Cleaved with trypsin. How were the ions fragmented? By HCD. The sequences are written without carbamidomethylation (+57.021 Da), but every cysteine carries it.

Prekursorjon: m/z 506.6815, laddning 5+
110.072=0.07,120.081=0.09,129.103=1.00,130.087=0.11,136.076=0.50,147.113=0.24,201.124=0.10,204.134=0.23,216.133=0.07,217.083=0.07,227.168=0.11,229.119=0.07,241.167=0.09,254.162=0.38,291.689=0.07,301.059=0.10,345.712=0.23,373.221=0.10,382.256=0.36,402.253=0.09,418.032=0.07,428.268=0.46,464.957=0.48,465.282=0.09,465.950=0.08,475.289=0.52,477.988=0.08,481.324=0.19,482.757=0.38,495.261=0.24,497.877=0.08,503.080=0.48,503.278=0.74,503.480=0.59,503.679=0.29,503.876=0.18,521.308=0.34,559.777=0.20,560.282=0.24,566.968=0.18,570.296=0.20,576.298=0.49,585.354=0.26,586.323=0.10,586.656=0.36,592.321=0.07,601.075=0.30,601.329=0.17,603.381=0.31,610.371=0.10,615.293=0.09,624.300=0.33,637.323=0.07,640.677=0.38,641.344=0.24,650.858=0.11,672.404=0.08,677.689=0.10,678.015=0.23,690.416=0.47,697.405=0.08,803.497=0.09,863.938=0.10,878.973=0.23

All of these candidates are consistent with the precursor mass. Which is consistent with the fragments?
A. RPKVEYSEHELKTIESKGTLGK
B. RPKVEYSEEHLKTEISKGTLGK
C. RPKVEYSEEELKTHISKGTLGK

The answer is C.

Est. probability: 0.99
Identified fragments:
  147.11 y(1)
  204.13 y(2)
  475.29 y(5)
  603.38 y(6)
  690.42 y(7)
  345.71 y(7)²⁺
  803.50 y(8)
  402.25 y(8)²⁺
  521.31 y(10)²⁺
  585.35 y(11)²⁺
  428.27 y(12)³⁺
  878.97 y(16)²⁺
  586.32 y(16)³⁺
  640.68 y(17)³⁺
  254.16 b(2)
  382.26 b(3)
  481.32 b(4)
  241.17 b(4)²⁺
  610.37 b(5)
  495.26 b(8)²⁺
  559.78 b(9)²⁺
  624.30 b(10)²⁺
  863.94 b(14)²⁺
  576.30 b(14)³⁺
  129.10 y(1)-H2O
  130.09 y(1)-NH3
  201.12 y(4)-NH3²⁺
  672.40 y(7)-H2O
  697.41 y(13)-H2O²⁺
  615.29 b(10)-H2O²⁺
  503.08 precursor-H2O⁵⁺
  503.28 precursor-NH3⁵⁺
  216.13 int. SK
  217.08 int. SE
  229.12 int. VE
  110.07 immonium H
  136.08 immonium Y
  503.48 precursor-NH3⁵⁺ 13C
  503.68 precursor-NH3⁵⁺ 13C2
  503.88 precursor-NH3⁵⁺ 13C3
  560.28 b(9)²⁺ 13C